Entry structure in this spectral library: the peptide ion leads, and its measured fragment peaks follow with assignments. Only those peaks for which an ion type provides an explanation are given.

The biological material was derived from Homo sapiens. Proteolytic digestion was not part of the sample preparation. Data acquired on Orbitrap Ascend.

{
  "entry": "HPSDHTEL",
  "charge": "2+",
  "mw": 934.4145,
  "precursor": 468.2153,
  "msms": {"110.071": [97.31, "imm(H)"], "203.103": [8.06, "int(TE-CO)"], "231.098": [14.99, "int(TE)"], "235.119": [28.91, "b(2)"], "243.134": [26.78, "y(2)-H2O"], "409.184": [6.68, "a(4)"], "437.177": [16.76, "b(4)"], "538.226": [10.94, "int(PSDHT)"], "546.243": [12.96, "a(5)"], "556.226": [12.78, "b(5)-H2O"], "574.238": [48.02, "b(5)"], "657.274": [57.28, "b(6)-H2O"], "667.269": [21.84, "int(PSDHTE)"], "675.283": [44.36, "b(6)"], "701.310": [8.04, "y(6)"], "776.331": [19.70, "a(7)"], "780.353": [37.89, "y(7)-H2O"], "786.315": [66.16, "b(7)-H2O"], "798.364": [100.00, "y(7)"], "804.328": [77.10, "b(7)"], "935.421": [91.85, "prec"]}
}
Match probability: 0.99

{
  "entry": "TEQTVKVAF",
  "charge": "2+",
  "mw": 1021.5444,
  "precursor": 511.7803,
  "msms": {"120.081": [44.51, "imm(F)"], "166.086": [49.88, "y(1)"], "203.103": [91.75, "a(2)"], "231.098": [62.60, "b(2)"], "237.124": [21.81, "y(2)"], "464.288": [30.00, "y(4)"], "559.273": [18.02, "b(5)"], "563.355": [19.75, "y(5)"], "664.407": [44.07, "y(6)"], "774.453": [100.00, "y(7)-H2O"], "775.437": [49.83, "y(7)-NH3"], "786.435": [36.89, "b(7)"], "792.466": [40.75, "y(7)"], "857.475": [16.44, "b(8)"]}
}
Match probability: 0.99

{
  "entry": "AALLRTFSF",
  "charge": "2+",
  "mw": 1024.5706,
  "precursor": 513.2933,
  "msms": {"115.087": [14.12, "a(2)"], "120.081": [48.20, "imm(F)"], "157.134": [11.89, "int(AL-CO)"], "166.087": [26.88, "y(1)"], "185.129": [4.63, "int(AL)"], "253.119": [21.04, "y(2)"], "256.166": [5.83, "b(3)"], "525.352": [6.69, "b(5)"], "626.399": [7.33, "b(6)"], "657.338": [35.43, "y(5)"], "745.473": [12.05, "a(7)"], "770.418": [78.03, "y(6)"], "773.471": [30.05, "b(7)"], "832.508": [7.64, "a(8)"], "860.502": [25.69, "b(8)"], "883.503": [100.00, "y(7)"], "954.541": [9.13, "y(8)"]}
}
Match probability: 0.99

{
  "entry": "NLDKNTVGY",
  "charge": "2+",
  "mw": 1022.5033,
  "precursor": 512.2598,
  "msms": {"136.076": [37.24, "imm(Y)"], "182.081": [56.23, "y(1)"], "200.139": [88.50, "a(2)"], "228.134": [18.47, "b(2)"], "239.103": [100.00, "y(2)"], "668.336": [11.69, "b(6)-H2O"], "669.326": [8.83, "b(6)-NH3"], "681.357": [26.70, "y(6)"], "686.347": [47.03, "b(6)"], "757.417": [12.49, "a(7)"], "767.407": [14.08, "b(7)-H2O"], "768.394": [15.27, "b(7)-NH3"], "785.416": [36.74, "b(7)"], "796.384": [97.76, "y(7)"], "842.439": [11.13, "b(8)"], "909.474": [9.51, "y(8)"]}
}
Match probability: 0.99

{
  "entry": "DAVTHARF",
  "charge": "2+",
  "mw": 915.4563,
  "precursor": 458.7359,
  "msms": {"110.071": [2.82, "imm(H)"], "159.077": [20.29, "a(2)"], "173.129": [1.90, "int(VT-CO)"], "187.072": [9.64, "b(2)"], "201.124": [2.32, "int(VT)"], "239.114": [3.05, "int(TH)"], "258.145": [1.33, "a(3)"], "286.140": [4.57, "b(3)"], "322.188": [2.41, "y(2)"], "387.188": [2.04, "b(4)"], "393.225": [12.99, "y(3)"], "466.253": [1.88, "int(THAR)"], "513.258": [1.49, "y(4)-NH3"], "530.284": [43.46, "y(4)"], "613.322": [2.92, "y(5)-H2O"], "614.307": [2.67, "y(5)-NH3"], "631.332": [100.00, "y(5)"], "712.389": [3.24, "y(6)-H2O"], "713.372": [1.36, "y(6)-NH3"], "730.401": [40.89, "y(6)"], "751.386": [5.51, "b(7)"], "783.427": [2.46, "y(7)-H2O"], "801.435": [10.44, "y(7)"], "916.461": [37.70, "prec"]}
}
Match probability: 0.99

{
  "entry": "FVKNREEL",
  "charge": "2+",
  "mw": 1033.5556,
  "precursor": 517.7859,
  "msms": {"120.081": [12.06, "imm(F)"], "219.149": [18.80, "a(2)"], "247.144": [2.09, "b(2)"], "546.289": [1.34, "y(4)"], "660.332": [14.06, "y(5)"], "770.415": [1.20, "y(6)-H2O"], "771.400": [6.39, "y(6)-NH3"], "774.424": [3.35, "b(6)"], "788.427": [63.92, "y(6)"], "875.469": [1.91, "a(7)"], "887.496": [14.77, "y(7)"], "903.466": [9.07, "b(7)"], "1034.564": [100.00, "prec"]}
}
Match probability: 0.99